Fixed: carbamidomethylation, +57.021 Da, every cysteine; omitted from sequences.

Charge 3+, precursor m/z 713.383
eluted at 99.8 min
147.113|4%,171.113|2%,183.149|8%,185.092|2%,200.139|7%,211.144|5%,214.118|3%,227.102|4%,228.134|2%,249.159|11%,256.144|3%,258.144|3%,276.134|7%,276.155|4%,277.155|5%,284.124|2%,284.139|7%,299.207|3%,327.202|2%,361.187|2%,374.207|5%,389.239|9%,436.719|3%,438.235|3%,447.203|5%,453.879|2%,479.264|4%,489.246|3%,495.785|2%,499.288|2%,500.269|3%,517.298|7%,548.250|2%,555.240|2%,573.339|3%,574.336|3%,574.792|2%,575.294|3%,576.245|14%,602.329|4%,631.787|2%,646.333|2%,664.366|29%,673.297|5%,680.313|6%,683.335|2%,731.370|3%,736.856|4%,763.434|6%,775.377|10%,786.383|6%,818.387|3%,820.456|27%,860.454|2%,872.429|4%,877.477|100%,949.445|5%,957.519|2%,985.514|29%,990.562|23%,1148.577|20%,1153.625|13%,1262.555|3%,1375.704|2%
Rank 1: AKPWYEPIYLGGVFQLEK 99%
Elemental formula: C105H152N22O26; Calculated monoisotopic mass: 2137.1248 Da; Backbone bonds with an ion: 14 of 17; Protein: Tumor necrosis factor (TNF, P01375)
Peak assignments: y1 (147.113) | int. LG (171.113) | int. PI-CO (183.149) | b2 (200.139) | int. PI (211.144) | int. GGV (214.118) | int. EP (227.102) | int. LGG (228.134) | int. IY-CO (249.159) | int. PW-CO (256.144) | y2-H2O (258.144) | int. FQ (276.134) | y2 (276.155) | int. IY (277.155) | int. PW (284.139) | int. LGGV (327.202) | int. GGVF (361.187) | int. PIY (374.207) | y3 (389.239) | b7^2 (436.719) | int. PWY (447.203) | y9^2 (495.785) | y4-H2O (499.288) | y4-NH3 (500.269) | y4 (517.298) | b9^2 (574.792) | int. KPWY (575.294) | int. PWYE (576.245) | b5 (646.333) | y5 (664.366) | int. PWYEP (673.297) | y6 (763.434) | b6 (775.377) | int. PWYEPI (786.383) | y7 (820.456) | y8-NH3 (860.454) | b7 (872.429) | y8 (877.477) | a8 (957.519) | b8 (985.514) | y9 (990.562) | b9 (1148.577) | y10 (1153.625) | b12 (1375.704)

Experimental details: Organism: Homo sapiens. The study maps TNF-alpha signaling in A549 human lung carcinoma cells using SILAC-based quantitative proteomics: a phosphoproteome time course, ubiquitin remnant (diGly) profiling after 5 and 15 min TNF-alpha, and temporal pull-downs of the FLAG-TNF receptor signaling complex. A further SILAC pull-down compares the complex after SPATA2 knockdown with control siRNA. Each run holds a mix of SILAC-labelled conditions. Conditions of this sample: strain: A549; material: cells; treatment: TNF-alpha; extract: FLAG-TNF receptor complex pull-down, in-gel digestion; method: SILAC labelling; fraction: 8. How were the ions fragmented? By HCD.